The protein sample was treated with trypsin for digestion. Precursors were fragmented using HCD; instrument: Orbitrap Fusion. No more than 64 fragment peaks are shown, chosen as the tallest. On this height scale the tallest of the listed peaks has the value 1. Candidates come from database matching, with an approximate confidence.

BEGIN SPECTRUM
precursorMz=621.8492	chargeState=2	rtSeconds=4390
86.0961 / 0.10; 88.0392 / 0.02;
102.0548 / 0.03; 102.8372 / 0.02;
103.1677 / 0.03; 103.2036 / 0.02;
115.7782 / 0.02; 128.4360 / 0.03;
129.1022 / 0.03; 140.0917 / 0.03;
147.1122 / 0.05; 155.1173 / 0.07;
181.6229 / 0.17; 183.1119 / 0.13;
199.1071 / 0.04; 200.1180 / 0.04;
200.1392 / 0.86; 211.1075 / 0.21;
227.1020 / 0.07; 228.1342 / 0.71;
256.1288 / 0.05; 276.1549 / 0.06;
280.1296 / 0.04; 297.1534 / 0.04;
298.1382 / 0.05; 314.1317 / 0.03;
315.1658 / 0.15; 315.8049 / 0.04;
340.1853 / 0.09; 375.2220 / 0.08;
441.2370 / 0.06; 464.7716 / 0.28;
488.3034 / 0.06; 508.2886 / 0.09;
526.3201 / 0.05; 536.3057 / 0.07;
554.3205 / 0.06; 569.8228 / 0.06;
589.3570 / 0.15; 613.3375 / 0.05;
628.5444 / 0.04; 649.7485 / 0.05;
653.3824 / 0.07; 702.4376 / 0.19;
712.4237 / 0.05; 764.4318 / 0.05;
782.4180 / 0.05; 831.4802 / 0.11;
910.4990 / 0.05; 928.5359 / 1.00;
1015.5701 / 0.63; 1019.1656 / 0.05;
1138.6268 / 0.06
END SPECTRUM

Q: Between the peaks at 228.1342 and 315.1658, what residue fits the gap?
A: For a gap of 87.0316, the match is serine (S), with residue mass 87.0320.

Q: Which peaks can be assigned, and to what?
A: [(147.1122, "y1 +K"), (276.1549, "y2 +E"), (375.2220, "y3 +V"), (488.3034, "y4 +L"), (589.3570, "y5 +T"), (702.4376, "y6 +L"), (831.4802, "y7 +E"), (928.5359, "y8 +P"), (464.7716, "y8^2"), (1015.5701, "y9 +S"), (508.2886, "y9^2"), (228.1342, "b2 +NL"), (315.1658, "b3 +S"), (129.1022, "y1-18"), (211.1075, "b2-17"), (297.1534, "b3-18"), (298.1382, "b3-17"), (200.1392, "a2"), (613.3375, "precursor-17^2"), (199.1071, "int(PE-28)"), (227.1020, "int(PE)"), (314.1317, "int(SPE)"), (340.1853, "int(PEL)"), (441.2370, "int(PELT)"), (554.3205, "int(PELTL)"), (653.3824, "int(PELTLV)"), (86.0961, "immonium L/I"), (102.0548, "immonium E")]

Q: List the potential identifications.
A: NLSPELTLVEK
Estimated confidence: very strong

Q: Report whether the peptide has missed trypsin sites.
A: Zero.